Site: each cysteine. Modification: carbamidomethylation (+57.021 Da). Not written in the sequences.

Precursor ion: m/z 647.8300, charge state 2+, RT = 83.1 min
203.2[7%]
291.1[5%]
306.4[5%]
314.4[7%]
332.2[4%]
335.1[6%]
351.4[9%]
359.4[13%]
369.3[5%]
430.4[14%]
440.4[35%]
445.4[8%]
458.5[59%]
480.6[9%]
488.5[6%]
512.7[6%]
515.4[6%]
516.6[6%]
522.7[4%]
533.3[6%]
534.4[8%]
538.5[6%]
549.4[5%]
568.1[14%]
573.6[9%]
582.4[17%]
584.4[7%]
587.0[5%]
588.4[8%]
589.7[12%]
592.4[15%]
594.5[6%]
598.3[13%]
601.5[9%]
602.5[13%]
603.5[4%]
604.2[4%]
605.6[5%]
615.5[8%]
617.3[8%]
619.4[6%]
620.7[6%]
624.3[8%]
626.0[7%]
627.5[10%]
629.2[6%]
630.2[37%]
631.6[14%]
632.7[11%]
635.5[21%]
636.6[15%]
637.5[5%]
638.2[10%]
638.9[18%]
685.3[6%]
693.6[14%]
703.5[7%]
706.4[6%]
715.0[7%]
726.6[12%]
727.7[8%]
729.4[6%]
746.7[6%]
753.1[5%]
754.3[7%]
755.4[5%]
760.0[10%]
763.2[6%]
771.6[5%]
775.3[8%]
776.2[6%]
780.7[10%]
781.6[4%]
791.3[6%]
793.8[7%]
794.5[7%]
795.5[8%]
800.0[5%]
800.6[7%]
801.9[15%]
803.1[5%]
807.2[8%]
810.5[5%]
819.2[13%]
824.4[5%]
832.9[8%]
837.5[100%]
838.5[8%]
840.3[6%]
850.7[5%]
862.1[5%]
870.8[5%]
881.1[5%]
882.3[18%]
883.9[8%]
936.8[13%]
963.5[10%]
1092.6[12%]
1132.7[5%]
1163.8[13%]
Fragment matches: [(445.4, "y4"), (592.4, "y5"), (693.6, "y6"), (780.7, "y7"), (837.5, "y8"), (936.8, "y9"), (359.4, "b4"), (458.5, "b5"), (515.4, "b6"), (602.5, "b7"), (703.5, "b8"), (850.7, "b9"), (1092.6, "b11"), (1163.8, "b12"), (314.4, "y3-H2O"), (440.4, "b5-H2O"), (584.4, "b7-H2O"), (430.4, "a5"), (638.9, "precursor-H2O++"), (603.5, "b7 M+1"), (781.6, "y7 M+1"), (838.5, "y8 M+1")]
Best match: GTEAVGSTFLEAI
Estimated confidence: 0.99
Mods: none | Calculated monoisotopic mass: 1293.6452 Da | Share of listed intensity explained: 38% | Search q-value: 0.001 | Protein match: Alpha-1-antiproteinase (SERPINA1, P34955) | Protein positions: 366-378 | Organism: Bos taurus | Cleavage: one end was not made by the enzyme

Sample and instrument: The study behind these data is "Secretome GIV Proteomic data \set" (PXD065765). The sample under study is from Grouper iridovirus. Experimental condition: strain: grouper kidney (GK) cell line; material: culture supernatant (secretome); treatment: Grouper iridovirus infection; dose: MOI 0.1; time: 24 hours post infection; extract: 0.1 µm filtered, 3 kDa concentrated supernatant proteins. The proteins were cleaved with trypsin. The measurements used LTQ Orbitrap Velos as the mass spectrometer and CID for fragmentation. MS2 resolution: low (0.5 m/z tolerance).